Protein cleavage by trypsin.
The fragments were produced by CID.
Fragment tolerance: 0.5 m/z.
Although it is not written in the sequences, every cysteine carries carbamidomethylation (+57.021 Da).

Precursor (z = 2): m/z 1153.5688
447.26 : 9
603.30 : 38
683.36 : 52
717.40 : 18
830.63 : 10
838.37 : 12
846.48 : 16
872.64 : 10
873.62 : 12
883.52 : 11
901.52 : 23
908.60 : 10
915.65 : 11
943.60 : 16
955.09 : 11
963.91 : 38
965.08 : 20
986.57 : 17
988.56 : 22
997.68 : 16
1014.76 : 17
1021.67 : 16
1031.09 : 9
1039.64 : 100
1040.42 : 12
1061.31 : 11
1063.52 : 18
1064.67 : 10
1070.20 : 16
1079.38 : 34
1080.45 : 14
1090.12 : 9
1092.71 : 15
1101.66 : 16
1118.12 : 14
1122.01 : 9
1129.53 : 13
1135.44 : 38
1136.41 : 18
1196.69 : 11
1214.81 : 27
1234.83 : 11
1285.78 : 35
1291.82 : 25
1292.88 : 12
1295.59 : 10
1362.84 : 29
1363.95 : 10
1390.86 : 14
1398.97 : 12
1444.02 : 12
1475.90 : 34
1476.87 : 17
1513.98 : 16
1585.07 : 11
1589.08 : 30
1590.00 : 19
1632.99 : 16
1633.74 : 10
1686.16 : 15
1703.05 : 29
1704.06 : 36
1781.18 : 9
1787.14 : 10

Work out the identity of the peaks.
603.30 → y6-H2O
908.60 → y9
988.56 → b9
1021.67 → y10
1039.64 → y20(2+)
1079.38 → b21(2+)
1092.71 → y11
1101.66 → b10
1196.69 → b11-H2O
1214.81 → b11
1285.78 → b12
1398.97 → b13
1513.98 → b14
1585.07 → b15
1781.18 → y17
1787.14 → b17

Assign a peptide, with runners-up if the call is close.
EVPEAPHEVLLALDATTGQNAM
Confidence: very high, 99%
Could also be: n/a

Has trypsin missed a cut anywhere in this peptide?
No site was missed.